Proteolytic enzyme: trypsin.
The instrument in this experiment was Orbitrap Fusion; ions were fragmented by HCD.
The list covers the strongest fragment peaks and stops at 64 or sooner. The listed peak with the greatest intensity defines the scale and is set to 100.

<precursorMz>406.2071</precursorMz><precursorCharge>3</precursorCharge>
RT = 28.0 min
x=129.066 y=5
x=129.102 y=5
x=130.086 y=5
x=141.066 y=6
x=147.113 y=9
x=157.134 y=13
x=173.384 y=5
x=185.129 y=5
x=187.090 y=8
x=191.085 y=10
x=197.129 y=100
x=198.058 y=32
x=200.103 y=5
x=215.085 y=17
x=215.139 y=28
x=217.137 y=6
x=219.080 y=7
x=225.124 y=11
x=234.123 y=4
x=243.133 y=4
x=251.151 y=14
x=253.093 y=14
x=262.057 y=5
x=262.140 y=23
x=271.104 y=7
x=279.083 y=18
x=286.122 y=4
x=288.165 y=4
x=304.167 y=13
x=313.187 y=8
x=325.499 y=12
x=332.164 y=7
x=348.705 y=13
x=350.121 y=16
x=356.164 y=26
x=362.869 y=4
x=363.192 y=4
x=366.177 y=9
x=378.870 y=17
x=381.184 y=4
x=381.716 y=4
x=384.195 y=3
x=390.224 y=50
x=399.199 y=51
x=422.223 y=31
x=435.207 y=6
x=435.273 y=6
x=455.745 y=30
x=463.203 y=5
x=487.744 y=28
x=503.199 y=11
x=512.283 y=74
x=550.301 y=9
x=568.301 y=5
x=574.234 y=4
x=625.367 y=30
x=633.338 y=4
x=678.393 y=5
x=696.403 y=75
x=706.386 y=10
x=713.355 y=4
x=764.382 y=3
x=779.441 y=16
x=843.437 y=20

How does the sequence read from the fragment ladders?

The neutral mass calculated from the precursor m/z 406.2071 and charge 3+ is 1215.599 Da.

y series, C-terminal residue first, counted from water plus a proton (19.018):
y1 147.113: +128.095 = K
y2 262.140: +115.027 = D
y3 399.199: +137.059 = H
y4 512.283: +113.084 = L/I
y5 625.367: +113.084 = L/I
y6 696.403: +71.036 = A
y7 843.437: +147.034 = M(+15.99)
Delta (MH+ - last y): 373.17 = unidentified residues

These steps get as far as <gap 373.17>M(+15.99)ALLHDK, leaving the gaps open. Read L as L or I.

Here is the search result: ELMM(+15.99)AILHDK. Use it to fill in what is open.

ELM weighs 373.167, for the gap of 373.17.
Whole peptide: calculated 1215.599 Da, measured 1215.599.

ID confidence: 0.99
Explained peaks: y1+ +K at 147.11; y2+ +D at 262.14; y3+ +H at 399.20; y3++ at 200.10; y4+ +L at 512.28; y5+ +I at 625.37; y5++ at 313.19; y6+ +A at 696.40; y6++ at 348.71; y7+ +M(+15.99) at 843.44; y7++ at 422.22; y8++ +M at 487.74; y8+++ at 325.50; y9+++ +L at 363.19; b2+ +EL at 243.13; y1-H2O+ at 129.10; y1-NH3+ at 130.09; y3-H2O+ at 381.18; y6-H2O+ at 678.39; y7-CH4SO+ at 779.44; y7-CH4SO++ at 390.22; y8-CH4SO++ at 455.75; b2-H2O+ at 225.12; b3-H2O+ at 356.16; b4-H2O+ at 503.20; b5-H2O+ at 574.23; a2+ at 215.14; int. AI-CO at 157.13; int. AI at 185.13; int. M(+15.99)A-CO at 191.09; int. M(+15.99)A at 219.08; int. LH at 251.15; int. HD at 253.09; int. MM(+15.99) at 279.08; int. M(+15.99)AI at 332.16; int. MM(+15.99)A at 350.12; int. LHD at 366.18; int. AILH at 435.27; int. LMM(+15.99)A at 463.20